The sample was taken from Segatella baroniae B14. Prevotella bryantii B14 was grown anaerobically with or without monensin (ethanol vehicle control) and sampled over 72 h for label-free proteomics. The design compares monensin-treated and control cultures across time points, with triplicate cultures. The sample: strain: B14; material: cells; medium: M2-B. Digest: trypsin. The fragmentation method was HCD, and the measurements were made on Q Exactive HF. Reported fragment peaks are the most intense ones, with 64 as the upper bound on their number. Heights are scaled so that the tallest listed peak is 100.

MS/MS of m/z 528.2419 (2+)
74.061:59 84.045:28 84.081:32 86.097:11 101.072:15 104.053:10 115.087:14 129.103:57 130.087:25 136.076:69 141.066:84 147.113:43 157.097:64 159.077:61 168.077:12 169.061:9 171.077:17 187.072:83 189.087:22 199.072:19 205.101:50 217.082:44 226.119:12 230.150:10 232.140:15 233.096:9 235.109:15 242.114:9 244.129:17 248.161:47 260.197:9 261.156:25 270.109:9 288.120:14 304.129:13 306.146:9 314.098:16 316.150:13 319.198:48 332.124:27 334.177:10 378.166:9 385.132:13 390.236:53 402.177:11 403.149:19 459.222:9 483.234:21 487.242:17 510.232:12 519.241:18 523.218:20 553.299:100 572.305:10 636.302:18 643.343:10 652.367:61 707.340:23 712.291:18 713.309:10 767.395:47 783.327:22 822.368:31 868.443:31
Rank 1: QGYALM(ox)DNK
Match confidence: 99%
Not ruled out: none close
Modified residues: oxidation on M6; Chemical formula: C44H70N12O16S; Calculated mass: 1054.4753 Da; Mass error: -5.8 ppm; Share of listed intensity explained: 29%; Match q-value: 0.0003; From protein: Putative SusD/RagB family protein (PBR_2392, D8DUB6); Residues: 243-251; Species: Segatella baroniae; Observed mass: 1054.469 Da; Residues whose order the peaks leave open: Q1-Y3, M6-D7
Peak assignments:
84.045 → immonium Q-NH3
84.081 → immonium K-NH3
86.097 → immonium L/I
101.072 → a1
104.053 → immonium M
129.103 → y1-H2O
130.087 → y1-NH3
136.076 → immonium Y
147.113 → y1
168.077 → b2-H2O
169.061 → b2-NH3
244.129 → y2-NH3
261.156 → y2
332.124 → b3-NH3
402.177 → b4-H2O
459.222 → y4-CH4SO
519.241 → prec-H2O++
523.218 → y4
572.305 → y5-CH4SO
636.302 → y5
643.343 → y6-CH4SO
707.340 → y6
Probable co-eluting peptide: ADTDVYAATK, charge 2, m/z 527.76; its peaks: b2 187.072, y2 248.161, b3 288.120, y3 319.198, y4 390.236, b4 403.149, y5 553.299, y6 652.367, y7 767.395, y8 868.443